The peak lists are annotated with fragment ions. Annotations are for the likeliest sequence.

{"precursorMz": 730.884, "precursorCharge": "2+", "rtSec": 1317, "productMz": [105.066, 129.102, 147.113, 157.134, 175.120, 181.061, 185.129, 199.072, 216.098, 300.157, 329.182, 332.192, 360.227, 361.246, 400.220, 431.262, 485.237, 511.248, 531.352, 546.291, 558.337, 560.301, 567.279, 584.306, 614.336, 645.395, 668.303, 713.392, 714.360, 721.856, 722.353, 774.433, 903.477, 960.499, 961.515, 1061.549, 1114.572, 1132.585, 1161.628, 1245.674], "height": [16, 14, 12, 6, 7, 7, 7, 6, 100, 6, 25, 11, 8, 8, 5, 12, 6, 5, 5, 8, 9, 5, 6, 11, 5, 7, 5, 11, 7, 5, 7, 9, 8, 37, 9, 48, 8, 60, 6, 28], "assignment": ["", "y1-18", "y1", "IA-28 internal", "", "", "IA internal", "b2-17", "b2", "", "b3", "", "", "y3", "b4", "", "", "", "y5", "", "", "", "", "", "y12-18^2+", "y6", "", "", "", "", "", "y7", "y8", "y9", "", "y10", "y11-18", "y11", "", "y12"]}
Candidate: SQIATGEENGLTIK (confident, 99%)
Calculated monoisotopic mass: 1459.7518 Da | Cleavages seen: 10 of 13 | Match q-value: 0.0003 | Species: Cellulophaga lytica | Neutral mass: 1459.753 Da | Cleavage: one end was not made by the enzyme | Order not shown by the fragments: S1-Q2, G10-L11, T12-I13

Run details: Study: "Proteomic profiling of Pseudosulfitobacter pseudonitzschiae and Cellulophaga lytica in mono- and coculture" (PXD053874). The study's record names Cellulophaga lytica and Pseudosulfitobacter pseudonitzschiae. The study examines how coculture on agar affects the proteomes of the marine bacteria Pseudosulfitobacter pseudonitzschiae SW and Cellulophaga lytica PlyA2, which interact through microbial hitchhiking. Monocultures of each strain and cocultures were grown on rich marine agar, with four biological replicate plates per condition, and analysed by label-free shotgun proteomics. Experimental condition: material: cells from agar colonies; medium: RMAR agar (1.2% agar). The digesting enzyme was trypsin. The mass spectrometer used was Orbitrap Exploris 480, with HCD as the fragmentation method.